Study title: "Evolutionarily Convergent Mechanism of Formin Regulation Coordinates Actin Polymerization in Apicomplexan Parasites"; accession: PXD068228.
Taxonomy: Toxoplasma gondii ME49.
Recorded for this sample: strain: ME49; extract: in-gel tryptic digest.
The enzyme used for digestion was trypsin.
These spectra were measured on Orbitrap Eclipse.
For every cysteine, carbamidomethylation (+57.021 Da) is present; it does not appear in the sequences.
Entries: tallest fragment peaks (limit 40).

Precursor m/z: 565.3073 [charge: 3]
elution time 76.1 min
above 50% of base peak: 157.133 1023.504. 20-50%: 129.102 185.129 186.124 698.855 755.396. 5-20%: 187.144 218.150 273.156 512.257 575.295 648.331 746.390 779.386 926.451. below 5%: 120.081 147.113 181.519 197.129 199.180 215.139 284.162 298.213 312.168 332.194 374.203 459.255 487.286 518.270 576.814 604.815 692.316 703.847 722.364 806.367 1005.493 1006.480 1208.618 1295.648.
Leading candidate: AILTSGKPFGFGWNAK (99%)
Chemical formula: C81H120N20O20
Monoisotopic mass: 1692.8988 Da
Share of listed intensity explained: 93%
Protein: Chaperonin cpn60, putative (TGME49_240600, A0A125YM67)
Protein positions: 593-608
Precursor neutral mass: 1692.900 Da
Fragment assignments: 120.08 imm. F, 129.10 y1-H2O, 147.11 y1, 157.13 a2, 185.13 b2, 186.12 int. GK, 187.14 int. LT-CO, 197.13 int. LT-H2O, 215.14 int. LT, 218.15 y2, 273.16 int. SGK, 298.21 b3, 332.19 y3, 374.20 int. TSGK, 512.26 y9 2+, 518.27 y4, 575.30 y5, 604.82 y11 2+, 648.33 y12 2+, 692.32 int. PFGFGW, 698.86 y13 2+, 722.36 y6, 746.39 y14-H2O 2+, 755.40 y14 2+, 779.39 y7, 926.45 y8, 1006.48 y9-NH3, 1023.50 y9, 1208.62 y11, 1295.65 y12